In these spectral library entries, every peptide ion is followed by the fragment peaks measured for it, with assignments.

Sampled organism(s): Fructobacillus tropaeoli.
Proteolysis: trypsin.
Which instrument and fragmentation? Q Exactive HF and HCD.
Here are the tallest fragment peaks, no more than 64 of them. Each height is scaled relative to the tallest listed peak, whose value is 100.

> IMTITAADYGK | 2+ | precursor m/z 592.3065
56.050 3
69.070 3
70.066 6
72.082 12
74.061 6 imm. T
84.045 6
84.081 6 imm. K-17
86.097 100 imm. L/I
101.071 6
102.055 3
104.053 12 imm. M
110.071 8
120.081 56
129.102 9 y1-18
130.086 5 y1-17
136.076 50 imm. Y
143.117 3
147.113 12 y1
169.133 59
173.093 2 TA internal
175.119 7
186.124 3 y2-18
187.144 22 TI-28 internal
197.128 7 TI-18 internal
204.133 10 y2
205.099 4 MT-28 internal
215.139 14 TI internal
217.137 76 a2
218.147 4
227.064 3
228.104 2
233.095 4 MT internal
243.134 7
245.132 24 b2
283.143 41
289.185 6
293.112 5
299.173 2
303.738 12
304.160 9
311.137 15
316.185 3 TIT internal
326.172 3
328.167 11 b3-18
346.178 11 b3
359.156 8 TAAD internal
367.198 21 y3
369.213 3
413.260 5
440.182 4
482.225 8 y4
513.227 2
516.312 3
530.253 10
553.262 9 y5
587.276 3
624.296 8 y6
631.303 9
655.774 2
679.369 4
715.431 3
725.347 13 y7
744.381 6
765.295 2
Probability: 0.99

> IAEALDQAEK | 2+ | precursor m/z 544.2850
56.050 5
69.070 5
70.066 8
72.081 5
74.601 1
84.045 2 imm. E-18
84.081 4 imm. K-17
86.097 100 imm. L/I
86.102 1
87.056 3
102.055 4 imm. E
104.053 10
110.072 9
129.102 7 y1-18
130.085 3 y1-17
141.066 1
141.102 4
146.064 3
147.113 6 y1
149.695 1
157.133 31 a2
159.076 2
169.097 5
169.133 3
173.075 2
173.091 3 AE-28 internal
183.149 4
185.128 27 b2
191.085 4
197.128 2
201.069 5
201.086 6 AE internal
204.134 3
212.452 22
214.455 2
219.080 5
244.092 2 DQ internal
257.140 4
268.167 2
272.103 3
272.130 2
273.118 3
276.155 3 y2
285.135 3
290.116 2
303.712 3
303.755 3
314.172 3 b3
333.175 2
347.192 5 y3
359.134 2
403.203 2
413.249 1
458.223 2 y4-17
474.242 7
475.252 6 y4
499.240 1
587.322 3
590.276 7 y5
626.239 2
684.380 12
703.361 4 y6
739.333 3
774.395 3 y7
Probability: 0.99

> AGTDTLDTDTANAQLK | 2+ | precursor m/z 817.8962
70.066 13
72.082 36
74.061 36 imm. T
84.081 20 imm. K-17
86.097 86 imm. L/I
92.869 12
101.071 19 a2
110.072 26
129.066 20 b2
129.102 37 y1-18
130.086 15 y1-17
136.076 16
141.066 15
147.113 48 y1
169.060 16
184.109 18
186.125 13
187.145 24
199.070 20
201.087 21
206.154 12
212.103 20 b3-18
213.326 47
213.352 94
217.083 28
230.113 18 b3
231.113 100
243.108 18
244.095 15
258.145 18
260.197 20 y2
269.035 12
272.122 13
274.101 15 GTD internal
301.156 15
302.150 20
303.721 25
318.128 13 TDT internal
326.238 13
327.129 26 b4-18
345.140 21 b4
357.147 20
360.311 12
371.230 17 y3-17
377.121 45
388.257 13 y3
401.166 13
410.168 15
417.286 12
428.177 37 b5-18
431.193 24
442.147 26
446.187 23 b5
459.291 22 y4
460.156 31
478.170 14
514.254 19
515.243 13
523.252 14
530.263 13
531.263 33
640.609 11
712.339 20
1342.580 14
Probability: 0.99

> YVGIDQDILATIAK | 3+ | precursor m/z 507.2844
56.050 2
69.070 5
70.066 4
72.081 7 imm. V
74.061 1 y1^2
84.045 9 imm. Q-17
84.081 2 imm. K-17
86.060 1
86.097 100 imm. L/I
88.040 7 imm. D
101.071 4 imm. Q
120.081 2
129.102 5 y1-18
130.086 2 y1-17
133.061 1
136.076 21 imm. Y
143.118 8 GI-28 internal
147.113 6 y1
157.134 2 LA-28 internal
171.113 3 GI internal
173.092 1 AT internal
185.128 3 LA internal
187.144 2 TI-28 internal
199.180 1
200.139 2 y2-18
201.123 3 y2-17
215.139 2 TI internal
218.150 13 y2
227.066 2
229.119 1 ID internal
235.144 20 a2
244.092 5 DQ internal
263.139 9 b2
268.165 8 LAT-18 internal
286.140 3 GID internal
286.177 7 LAT internal
320.160 8 b3
331.234 4 y3
339.201 1
342.093 3
353.256 1
357.215 3 ATIA internal
359.119 6 DQD internal
371.266 1
381.250 3
385.210 1 VGID internal
399.262 2 ILAT internal
405.249 6
432.282 7 y4
433.236 3
452.288 1
472.203 1 IDQD internal
485.306 2 y5-18
503.318 13 y5
529.225 3
548.271 3 b5
565.294 1
616.402 16 y6
729.481 1 y7
791.354 2 b7
Probability: 0.99

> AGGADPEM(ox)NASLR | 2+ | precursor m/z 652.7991
52.773 11
53.036 9
56.050 20
70.066 58 imm. P
72.081 41
80.019 10
84.045 12 imm. E-18
84.081 17
86.097 15 imm. L/I
98.323 12
98.495 10
101.071 21 a2
101.583 11
102.055 11 imm. E
129.066 51 b2
136.062 13
141.066 21
142.581 9
147.112 11
159.077 14
175.119 23 y1
186.087 100 b3
212.102 13
213.086 18
213.569 59
213.595 81
227.103 14
229.130 47 a4
244.093 43 GAD internal
257.124 32 b4
301.115 37 GGAD internal
303.717 24
303.756 21
320.240 10
372.150 46 b5
375.234 18 y3
467.225 24 y8^2
474.771 11
478.817 12
514.052 12
643.349 14 y6-64
792.562 13
828.214 14
Probability: 0.99

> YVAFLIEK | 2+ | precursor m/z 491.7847
70.066 3
72.081 23 imm. V
74.061 3
84.045 2 imm. E-18
84.081 9 imm. K-17
86.097 33 imm. L/I
91.055 1
101.071 2
110.072 4
119.049 2
120.081 9 imm. F
129.102 9 y1-18
130.087 5 y1-17
136.076 100 imm. Y
143.118 10 VA-28 internal
147.044 1
147.113 9 y1
157.134 6
171.113 3 VA internal
175.120 2
185.129 2
187.144 3
190.123 2
191.118 3 AF-28 internal
199.181 6 LI-28 internal
209.128 1
215.140 1 IE-28 internal
218.150 1
219.113 15 AF internal
227.176 3 LI internal
233.167 1 FL-28 internal
235.144 65 a2
240.135 3
242.150 2
243.134 2 IE internal
258.145 8 y2-18
261.159 2 FL internal
263.139 10 b2
276.156 9 y2
284.161 1
287.176 2
303.737 2
318.181 3 VAF internal
332.197 21 AFL internal
334.178 2 b3
348.155 1
361.197 1
374.244 1 FLI internal
389.239 9 y3
403.270 1
417.282 2
431.266 3 VAFL internal
445.281 3 AFLI internal
460.267 2
461.243 2
502.324 5 y4
516.287 1
531.302 2
591.776 1
629.379 2
632.350 1
649.392 3 y5
720.429 11 y6
799.476 1
Probability: 0.99